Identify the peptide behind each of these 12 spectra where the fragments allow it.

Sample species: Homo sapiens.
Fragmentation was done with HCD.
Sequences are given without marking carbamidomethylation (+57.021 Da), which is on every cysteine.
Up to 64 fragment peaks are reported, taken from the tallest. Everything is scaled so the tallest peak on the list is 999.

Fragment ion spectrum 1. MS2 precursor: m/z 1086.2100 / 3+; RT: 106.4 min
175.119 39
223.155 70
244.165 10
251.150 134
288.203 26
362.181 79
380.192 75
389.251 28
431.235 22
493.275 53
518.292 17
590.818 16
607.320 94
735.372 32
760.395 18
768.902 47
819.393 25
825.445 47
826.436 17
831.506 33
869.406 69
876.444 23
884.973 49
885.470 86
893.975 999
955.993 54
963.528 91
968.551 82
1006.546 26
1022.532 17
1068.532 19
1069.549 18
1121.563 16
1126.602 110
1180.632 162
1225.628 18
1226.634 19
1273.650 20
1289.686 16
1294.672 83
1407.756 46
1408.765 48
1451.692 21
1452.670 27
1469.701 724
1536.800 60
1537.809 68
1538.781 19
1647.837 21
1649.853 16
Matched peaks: [(175.119, "y1 +R"), (288.203, "y2 +L"), (389.251, "y3 +T"), (518.292, "y4 +E"), (968.551, "y8"), (1180.632, "y10 +PD"), (590.818, "y10 2+"), (1294.672, "y11 +N"), (1407.756, "y12 +I"), (1536.800, "y13 +E"), (768.902, "y13 2+"), (825.445, "y14 2+ +L"), (893.975, "y15 2+ +H"), (760.395, "y13-NH3 2+"), (884.973, "y15-H2O 2+"), (885.470, "y15-NH3 2+"), (1452.670, "b13-H2O"), (223.155, "HL-CO internal"), (251.150, "HL internal"), (362.181, "HLE-H2O internal"), (380.192, "HLE internal"), (493.275, "HLEI internal"), (1408.765, "y12 13C"), (1537.809, "y13 13C")]
Peptide candidates:
* RDNSTMGYM(ox)AAKKHLEINPDHSIIETLR: tentative, 50%
* RDNSTM(ox)GYMAAKKHLEINPDHSIIETLR: tentative, 40%
Positional isomers that this scan does not fully resolve.

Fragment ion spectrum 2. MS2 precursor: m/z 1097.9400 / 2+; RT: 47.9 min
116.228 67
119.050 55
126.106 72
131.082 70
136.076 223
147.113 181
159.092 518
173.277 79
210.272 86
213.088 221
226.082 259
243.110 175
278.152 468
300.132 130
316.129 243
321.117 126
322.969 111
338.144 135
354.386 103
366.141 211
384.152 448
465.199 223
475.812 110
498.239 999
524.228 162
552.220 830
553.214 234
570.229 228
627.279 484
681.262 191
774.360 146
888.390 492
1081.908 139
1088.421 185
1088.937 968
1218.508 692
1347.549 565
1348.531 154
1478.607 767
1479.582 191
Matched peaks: [(147.113, "y1 +K"), (278.152, "y2 +M"), (498.239, "y4 +GY"), (627.279, "y5 +E"), (774.360, "y6 +F"), (888.390, "y7 +N"), (1218.508, "y10 +SNE"), (1347.549, "y11 +E"), (1478.607, "y12 +M"), (243.110, "b2 +QN"), (300.132, "b3 +G"), (226.082, "b2-NH3"), (384.152, "b4-NH3"), (570.229, "b5-NH3"), (1088.421, "p-H2O 2+"), (1088.937, "p-NH3 2+"), (316.129, "WE internal"), (136.076, "Y immonium"), (159.092, "W immonium")]
Peptide candidates:
* QNGTWEMESNENFEGYMK picked at isotope +1: tentative, 40%
* Q(deam)NGTWEMESNENFEGYMK: speculative, 30%
* QN(deam)GTWEMESNENFEGYMK: speculative, 20%

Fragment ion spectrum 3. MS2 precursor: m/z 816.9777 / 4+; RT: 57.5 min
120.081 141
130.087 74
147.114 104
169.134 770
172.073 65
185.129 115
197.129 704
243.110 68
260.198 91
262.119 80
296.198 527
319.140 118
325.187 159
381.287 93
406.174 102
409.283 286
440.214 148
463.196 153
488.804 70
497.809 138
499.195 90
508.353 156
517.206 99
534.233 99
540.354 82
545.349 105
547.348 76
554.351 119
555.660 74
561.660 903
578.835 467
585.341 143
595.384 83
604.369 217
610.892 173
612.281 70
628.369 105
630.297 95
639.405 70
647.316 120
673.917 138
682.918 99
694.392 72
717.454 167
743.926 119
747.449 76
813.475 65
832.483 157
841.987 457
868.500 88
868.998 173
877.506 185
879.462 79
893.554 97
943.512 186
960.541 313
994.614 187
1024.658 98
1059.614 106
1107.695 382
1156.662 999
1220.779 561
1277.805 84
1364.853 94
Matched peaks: [(147.114, "y1 +K"), (260.198, "y2 +I"), (547.348, "y5 +STV"), (604.369, "y6 +G"), (717.454, "y7 +L"), (832.483, "y8 +D"), (960.541, "y9 +Q"), (1059.614, "y10 +V"), (1156.662, "y11 +P"), (578.835, "y11 2+"), (628.369, "y12 2+ +V"), (197.129, "b2 +PV"), (296.198, "b3 +V"), (409.283, "b4 +I"), (508.353, "b5 +V"), (595.384, "b6 +S"), (893.554, "b9 +AAR"), (994.614, "b10 +T"), (497.809, "b10 2+"), (1107.695, "b11 +I"), (554.351, "b11 2+"), (1220.779, "b12 +I"), (610.892, "b12 2+"), (1277.805, "b13 +G"), (639.405, "b13 2+"), (682.918, "b14 2+ +S"), (813.475, "b16 2+ +FN"), (841.987, "b17 2+ +G"), (877.506, "b18 2+ +A"), (130.087, "y1-NH3"), (943.512, "y9-NH3"), (488.804, "b10-H2O 2+"), (545.349, "b11-H2O 2+"), (673.917, "b14-H2O 2+"), (747.449, "b15-H2O 2+"), (868.500, "b18-H2O 2+"), (868.998, "b18-NH3 2+"), (169.134, "a2"), (381.287, "a4"), (172.073, "NG internal"), (185.129, "AL internal"), (243.110, "NGA internal"), (262.119, "FN internal"), (319.140, "FNG internal"), (325.187, "PVQ internal"), (406.174, "GSFN internal"), (440.214, "PVQD internal"), (120.081, "F immonium")]
Peptide candidates:
* PVVIVSAARTIIGSFNGALAAVPVQDLGSTVIK picked at isotope +1: good, 90%

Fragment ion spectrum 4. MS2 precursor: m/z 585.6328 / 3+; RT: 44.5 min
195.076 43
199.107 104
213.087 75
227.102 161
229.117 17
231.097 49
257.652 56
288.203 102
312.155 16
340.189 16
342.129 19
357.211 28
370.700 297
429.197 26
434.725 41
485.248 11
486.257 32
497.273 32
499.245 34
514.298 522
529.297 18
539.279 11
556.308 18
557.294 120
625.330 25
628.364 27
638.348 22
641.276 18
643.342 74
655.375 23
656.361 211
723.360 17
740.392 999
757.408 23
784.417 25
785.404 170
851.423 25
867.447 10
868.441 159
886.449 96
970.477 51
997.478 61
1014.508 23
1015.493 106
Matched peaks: [(288.203, "y2 +LR"), (514.298, "y4 +PE"), (257.652, "y4 2+"), (643.342, "y5 +E"), (740.392, "y6 +P"), (370.700, "y6 2+"), (970.477, "y8 +TE"), (357.211, "b3 +KVE"), (486.257, "b4 +Q(deam)"), (557.294, "b5 +A"), (656.361, "b6 +V"), (785.404, "b7 +E"), (886.449, "b8 +T"), (1015.493, "b9 +E"), (497.273, "y4-NH3"), (625.330, "y5-H2O"), (723.360, "y6-NH3"), (851.423, "y7-H2O"), (340.189, "b3-NH3"), (539.279, "b5-H2O"), (638.348, "b6-H2O"), (868.441, "b8-H2O"), (434.725, "b8-H2O 2+"), (997.478, "b9-H2O"), (499.245, "b9-H2O 2+"), (529.297, "a5"), (628.364, "a6"), (757.408, "a7"), (199.107, "EP-CO internal"), (213.087, "ET-H2O internal"), (227.102, "EP internal"), (229.117, "VE internal"), (231.097, "ET internal"), (429.197, "VEQ(deam)A internal")]
Peptide candidates:
* KVEQ(deam)AVETEPEPELR: firm, 99%

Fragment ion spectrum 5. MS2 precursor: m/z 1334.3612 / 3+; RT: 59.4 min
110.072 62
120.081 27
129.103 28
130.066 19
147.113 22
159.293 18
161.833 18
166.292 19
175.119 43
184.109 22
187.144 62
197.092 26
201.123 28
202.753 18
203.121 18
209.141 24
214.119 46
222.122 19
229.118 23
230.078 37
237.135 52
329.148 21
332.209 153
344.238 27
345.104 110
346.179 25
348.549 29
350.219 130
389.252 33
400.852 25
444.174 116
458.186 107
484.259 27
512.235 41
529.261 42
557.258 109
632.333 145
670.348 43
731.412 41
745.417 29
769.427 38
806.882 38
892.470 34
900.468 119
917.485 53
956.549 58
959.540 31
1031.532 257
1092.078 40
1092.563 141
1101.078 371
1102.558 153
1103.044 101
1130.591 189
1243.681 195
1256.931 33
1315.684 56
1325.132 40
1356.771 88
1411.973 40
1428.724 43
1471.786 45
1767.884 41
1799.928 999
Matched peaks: [(175.119, "y1 +R"), (389.252, "y3 +TL"), (632.333, "y5 +NE"), (731.412, "y6 +V"), (917.485, "y7 +W"), (1031.532, "y8 +N"), (1130.591, "y9 +V"), (1243.681, "y10 +I"), (1356.771, "y11 +I"), (1471.786, "y12 +D"), (1799.928, "y15 +VND"), (900.468, "y15 2+"), (201.123, "LN(deam)-CO internal"), (214.119, "VN internal"), (229.118, "LN(deam) internal"), (230.078, "ND internal"), (329.148, "VND internal"), (345.104, "NDD internal"), (444.174, "VNDD internal"), (458.186, "NDDI internal")]
Peptide candidates:
* QLMRRYTLN(deam)ILEEIGGGQKVNDDIIVNWVNETLR: speculative, 25%
* QLMRRYTLNILEEIGGGQ(deam)KVNDDIIVNWVNETLR: speculative, 20%
* Q(deam)LMRRYTLNILEEIGGGQKVNDDIIVNWVNETLR: speculative, 15%
* QLMRRYTLNILEEIGGGQKVNDDIIVNWVNETLR picked at isotope +1: speculative, 15%
* anything else: speculative, 25%

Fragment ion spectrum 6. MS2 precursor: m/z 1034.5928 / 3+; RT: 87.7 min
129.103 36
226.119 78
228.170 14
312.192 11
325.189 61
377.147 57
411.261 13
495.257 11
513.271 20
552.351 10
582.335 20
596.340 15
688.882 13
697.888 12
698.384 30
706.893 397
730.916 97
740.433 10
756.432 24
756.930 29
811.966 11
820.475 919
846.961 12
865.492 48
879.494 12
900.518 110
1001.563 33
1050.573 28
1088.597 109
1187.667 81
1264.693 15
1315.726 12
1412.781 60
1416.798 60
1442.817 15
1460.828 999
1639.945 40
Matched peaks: [(900.518, "y8"), (1001.563, "y9 +T"), (1088.597, "y10 +S"), (1187.667, "y11 +V"), (1315.726, "y12 +Q"), (1412.781, "y13 +P"), (706.893, "y13 2+"), (756.432, "y14 2+ +V"), (1639.945, "y15 +K"), (820.475, "y15 2+"), (697.888, "y13-H2O 2+"), (698.384, "y13-NH3 2+"), (811.966, "y15-NH3 2+"), (226.119, "PQ internal"), (228.170, "KV internal"), (312.192, "PTL internal"), (325.189, "VPQ internal"), (411.261, "PTLV internal"), (513.271, "PQVST internal"), (756.930, "y14 2+ 13C")]
Peptide candidates:
* KFQNALLVRYTKKVPQVSTPTLVEVSR: good, 90%

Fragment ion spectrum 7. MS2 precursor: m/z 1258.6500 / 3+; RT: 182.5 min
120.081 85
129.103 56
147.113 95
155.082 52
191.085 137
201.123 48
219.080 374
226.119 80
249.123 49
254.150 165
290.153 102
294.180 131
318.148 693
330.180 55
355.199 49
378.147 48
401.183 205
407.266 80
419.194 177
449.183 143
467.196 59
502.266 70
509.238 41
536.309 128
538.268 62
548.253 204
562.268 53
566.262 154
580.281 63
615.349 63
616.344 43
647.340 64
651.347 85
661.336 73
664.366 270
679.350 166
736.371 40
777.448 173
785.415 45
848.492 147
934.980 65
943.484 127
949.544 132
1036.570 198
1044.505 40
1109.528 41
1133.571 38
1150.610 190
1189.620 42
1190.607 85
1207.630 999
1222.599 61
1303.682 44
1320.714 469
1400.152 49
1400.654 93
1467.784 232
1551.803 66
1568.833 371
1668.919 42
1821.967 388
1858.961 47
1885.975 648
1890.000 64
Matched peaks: [(147.113, "y1 +K"), (294.180, "y2 +F"), (407.266, "y3 +L"), (536.309, "y4 +E"), (664.366, "y5 +Q"), (777.448, "y6 +I"), (848.492, "y7 +A"), (949.544, "y8 +T"), (1036.570, "y9 +S"), (1150.610, "y10 +N"), (1207.630, "y11 +G"), (1320.714, "y12 +I"), (1467.784, "y13 +F"), (1568.833, "y14 +T"), (129.103, "y1-H2O"), (647.340, "y5-NH3"), (1133.571, "y10-NH3"), (1189.620, "y11-H2O"), (1190.607, "y11-NH3"), (1303.682, "y12-NH3"), (1551.803, "y14-NH3"), (226.119, "a2"), (191.085, "MS-CO internal"), (219.080, "MS internal"), (249.123, "TF internal"), (120.081, "F immonium")]
Peptide candidates:
* (ac)-PNNVKVAVCDIPPRGLKMSSTFIGNSTAIQELFK: fair, 80%
* PNNVKVAVCDIPPRGLK(ac)MSSTFIGNSTAIQELFK: speculative, 10%
Positional isomers that this scan does not fully resolve.

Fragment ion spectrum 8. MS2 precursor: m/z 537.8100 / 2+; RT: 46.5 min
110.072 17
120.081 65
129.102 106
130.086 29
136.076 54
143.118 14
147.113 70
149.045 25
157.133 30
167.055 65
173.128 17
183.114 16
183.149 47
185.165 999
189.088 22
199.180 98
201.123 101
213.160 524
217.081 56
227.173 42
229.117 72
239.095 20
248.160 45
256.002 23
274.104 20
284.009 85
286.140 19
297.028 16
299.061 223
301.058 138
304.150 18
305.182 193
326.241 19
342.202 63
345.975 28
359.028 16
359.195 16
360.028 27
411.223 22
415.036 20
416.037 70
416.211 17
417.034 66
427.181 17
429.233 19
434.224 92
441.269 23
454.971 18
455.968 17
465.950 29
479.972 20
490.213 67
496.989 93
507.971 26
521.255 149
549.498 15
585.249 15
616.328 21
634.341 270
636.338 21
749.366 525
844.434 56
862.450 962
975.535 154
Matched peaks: [(147.113, "y1 +K"), (248.160, "y2 +T"), (305.182, "y3 +G"), (434.224, "y4 +E"), (521.255, "y5 +S"), (634.341, "y6 +L"), (749.366, "y7 +D"), (862.450, "y8 +L"), (975.535, "y9 +L"), (213.160, "b2 +VL"), (326.241, "b3 +L"), (441.269, "b4 +D"), (129.102, "y1-H2O"), (130.086, "y1-NH3"), (416.211, "y4-H2O"), (616.328, "y6-H2O"), (844.434, "y8-H2O"), (185.165, "a2"), (173.128, "LS-CO internal"), (183.114, "LS-H2O internal"), (189.088, "SE-CO internal"), (199.180, "LL-CO internal"), (201.123, "LS internal"), (217.081, "SE internal"), (227.173, "LL internal"), (229.117, "LD internal"), (274.104, "SEG internal"), (342.202, "LLD internal"), (429.233, "LDLS internal")]
Peptide candidates:
* VLLDLSEGTK: good, 90%

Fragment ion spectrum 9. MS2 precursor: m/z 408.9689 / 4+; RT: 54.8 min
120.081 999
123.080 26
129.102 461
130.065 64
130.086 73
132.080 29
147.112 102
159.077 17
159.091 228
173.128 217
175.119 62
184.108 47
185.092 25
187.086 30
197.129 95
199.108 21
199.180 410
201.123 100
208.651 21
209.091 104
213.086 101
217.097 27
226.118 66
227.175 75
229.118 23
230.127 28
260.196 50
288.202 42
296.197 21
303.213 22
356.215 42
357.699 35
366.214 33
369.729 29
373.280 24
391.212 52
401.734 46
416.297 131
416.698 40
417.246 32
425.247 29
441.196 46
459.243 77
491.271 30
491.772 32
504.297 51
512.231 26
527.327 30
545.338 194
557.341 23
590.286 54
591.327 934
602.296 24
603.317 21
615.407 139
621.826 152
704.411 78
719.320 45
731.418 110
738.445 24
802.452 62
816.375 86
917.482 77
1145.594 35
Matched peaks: [(147.112, "y1 +K"), (303.213, "y2 +R"), (416.297, "y3 +L"), (208.651, "y3 2+"), (545.338, "y4 +E"), (731.418, "y5 +W"), (366.214, "y5 2+"), (802.452, "y6 +A"), (401.734, "y6 2+"), (917.482, "y7 +D"), (459.243, "y7 2+"), (1145.594, "y9 +DI"), (621.826, "y10 2+ +P"), (602.296, "b5"), (129.102, "y1-H2O"), (130.086, "y1-NH3"), (527.327, "y4-H2O"), (357.699, "y5-NH3 2+"), (441.196, "PDID internal"), (512.231, "PDIDA internal"), (120.081, "F immonium"), (159.091, "W immonium")]
Peptide candidates:
* FNKPDIDAWELRK picked at isotope +1: good, 90%

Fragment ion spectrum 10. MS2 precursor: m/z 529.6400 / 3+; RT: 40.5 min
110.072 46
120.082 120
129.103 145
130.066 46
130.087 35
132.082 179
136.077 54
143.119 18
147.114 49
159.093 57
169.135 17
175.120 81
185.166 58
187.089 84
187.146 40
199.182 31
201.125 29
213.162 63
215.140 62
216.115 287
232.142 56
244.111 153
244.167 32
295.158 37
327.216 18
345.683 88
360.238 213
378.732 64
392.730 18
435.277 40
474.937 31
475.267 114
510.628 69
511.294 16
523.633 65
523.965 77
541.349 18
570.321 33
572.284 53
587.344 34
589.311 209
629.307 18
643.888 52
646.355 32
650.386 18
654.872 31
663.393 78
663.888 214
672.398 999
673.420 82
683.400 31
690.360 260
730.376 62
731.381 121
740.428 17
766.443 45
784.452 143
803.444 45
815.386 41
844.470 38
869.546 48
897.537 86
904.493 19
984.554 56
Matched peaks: [(175.120, "y1 +R"), (232.142, "y2 +G"), (360.238, "y3 +K"), (475.267, "y4 +D"), (589.311, "y5 +N"), (295.158, "y5 2+"), (690.360, "y6 +T"), (345.683, "y6 2+"), (803.444, "y7 +I"), (904.493, "y8 +T"), (572.284, "y5-NH3"), (523.633, "p-H2O 3+"), (523.965, "p-NH3 3+")]
Peptide candidates:
* (carb)-GKVNKITITNDKGR: firm, 99%

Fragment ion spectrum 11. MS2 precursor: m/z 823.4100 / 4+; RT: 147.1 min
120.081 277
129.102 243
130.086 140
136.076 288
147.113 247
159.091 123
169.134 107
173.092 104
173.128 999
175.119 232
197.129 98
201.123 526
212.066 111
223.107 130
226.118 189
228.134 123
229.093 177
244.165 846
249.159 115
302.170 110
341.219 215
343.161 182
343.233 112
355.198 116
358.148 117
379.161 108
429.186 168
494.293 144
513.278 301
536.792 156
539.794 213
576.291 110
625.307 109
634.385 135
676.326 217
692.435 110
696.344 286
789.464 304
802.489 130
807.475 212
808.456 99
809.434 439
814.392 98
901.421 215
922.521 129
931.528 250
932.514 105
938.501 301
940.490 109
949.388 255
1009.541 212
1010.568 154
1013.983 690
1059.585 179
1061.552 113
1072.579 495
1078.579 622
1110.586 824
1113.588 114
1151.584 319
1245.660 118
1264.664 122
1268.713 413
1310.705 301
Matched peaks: [(147.113, "y1 +K"), (244.165, "y2 +P"), (341.219, "y3 +P"), (249.159, "y4 2+ +R"), (634.385, "y5 +H"), (1078.579, "y9"), (539.794, "y9 2+"), (901.421, "y15 2+"), (1013.983, "y17 2+ +PQ"), (676.326, "y17 3+"), (358.148, "b3 +GYH"), (429.186, "b4 +A"), (625.307, "b6 +PV"), (696.344, "b7 +A"), (809.434, "b8 +L"), (922.521, "b9 +L"), (1151.584, "b11 +ND"), (576.291, "b11 2+"), (1264.664, "b12 +I"), (129.102, "y1-H2O"), (130.086, "y1-NH3"), (1061.552, "y9-NH3"), (169.134, "PV-CO internal"), (197.129, "PV internal"), (226.118, "PQ internal"), (228.134, "LN internal"), (343.161, "LND internal"), (120.081, "F immonium"), (136.076, "Y immonium")]
Peptide candidates:
* GYHAPVALLNDIPQSTEQYDPFAEHRPPK: firm, 99%

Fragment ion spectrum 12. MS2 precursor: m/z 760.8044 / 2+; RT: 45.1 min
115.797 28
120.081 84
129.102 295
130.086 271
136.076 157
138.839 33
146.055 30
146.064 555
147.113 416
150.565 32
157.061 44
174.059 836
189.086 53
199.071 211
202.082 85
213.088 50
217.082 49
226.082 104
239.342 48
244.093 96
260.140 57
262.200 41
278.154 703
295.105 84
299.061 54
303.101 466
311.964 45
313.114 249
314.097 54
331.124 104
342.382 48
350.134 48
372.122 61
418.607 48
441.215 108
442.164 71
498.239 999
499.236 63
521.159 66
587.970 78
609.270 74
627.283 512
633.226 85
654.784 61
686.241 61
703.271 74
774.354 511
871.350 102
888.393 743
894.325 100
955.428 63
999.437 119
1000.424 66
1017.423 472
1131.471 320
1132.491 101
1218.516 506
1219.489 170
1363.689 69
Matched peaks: [(147.113, "y1 +K"), (278.154, "y2 +M"), (441.215, "y3 +Y"), (498.239, "y4 +G"), (627.283, "y5 +E"), (774.354, "y6 +F"), (888.393, "y7 +N"), (1017.423, "y8 +E"), (1131.471, "y9 +N"), (1218.516, "y10 +S"), (174.059, "b1 +(ac)-M"), (303.101, "b2 +E"), (633.226, "b5 +SNE"), (894.325, "b7 +NF"), (129.102, "y1-H2O"), (130.086, "y1-NH3"), (609.270, "y5-H2O"), (871.350, "y7-NH3"), (999.437, "y8-H2O"), (1000.424, "y8-NH3"), (372.122, "b3-H2O"), (146.064, "a1"), (189.086, "ES-CO internal"), (199.071, "ES-H2O internal"), (202.082, "SN internal"), (217.082, "ES internal"), (226.082, "NE-H2O internal"), (244.093, "NE internal"), (313.114, "ESN-H2O internal"), (331.124, "ESN internal"), (350.134, "EGY internal"), (120.081, "F immonium"), (136.076, "Y immonium")]
Peptide candidates:
* (ac)-MESNENFEGYMK: firm, 99%